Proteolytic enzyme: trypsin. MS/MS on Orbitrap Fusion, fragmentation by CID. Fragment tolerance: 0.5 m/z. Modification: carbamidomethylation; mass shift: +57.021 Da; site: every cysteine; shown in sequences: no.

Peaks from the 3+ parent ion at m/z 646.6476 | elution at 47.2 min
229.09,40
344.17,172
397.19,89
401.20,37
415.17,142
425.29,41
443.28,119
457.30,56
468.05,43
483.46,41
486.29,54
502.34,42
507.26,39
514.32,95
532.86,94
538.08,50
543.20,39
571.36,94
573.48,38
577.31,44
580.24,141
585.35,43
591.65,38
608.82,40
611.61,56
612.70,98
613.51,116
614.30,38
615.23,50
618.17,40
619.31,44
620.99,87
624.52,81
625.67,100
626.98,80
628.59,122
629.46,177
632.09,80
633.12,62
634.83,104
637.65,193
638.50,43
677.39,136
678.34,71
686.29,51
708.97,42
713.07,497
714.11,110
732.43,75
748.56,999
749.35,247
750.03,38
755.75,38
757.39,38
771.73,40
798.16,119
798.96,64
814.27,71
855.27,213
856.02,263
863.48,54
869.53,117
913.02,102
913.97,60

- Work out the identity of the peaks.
  757.39 (y7+); 483.46 (y9++ +HA); 532.86 (y10++ +V); 612.70 (y11++ +C); 677.39 (y12++ +E); 713.07 (y13++ +A); 748.56 (y14++ +A); 798.16 (y15++ +V); 855.27 (y16++ +D); 913.02 (y17++ +D); 344.17 (b3+ +LDD); 443.28 (b4+ +V); 514.32 (b5+ +A); 585.35 (b6+ +A); 626.98 (b12++); 457.30 (y4-NH3+); 571.36 (y5-H2O+); 425.29 (b4-H2O+); 415.17 (a4+ or y8++)

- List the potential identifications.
  LDDVAAECVHAAPDDLAR (99%)

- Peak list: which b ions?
  b3, b4, b5, b6 and b12.

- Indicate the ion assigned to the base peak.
  m/z 748.56 is labelled y14++, which refers to the last 14 residues (AAECVHAAPDDLAR), charge 2+.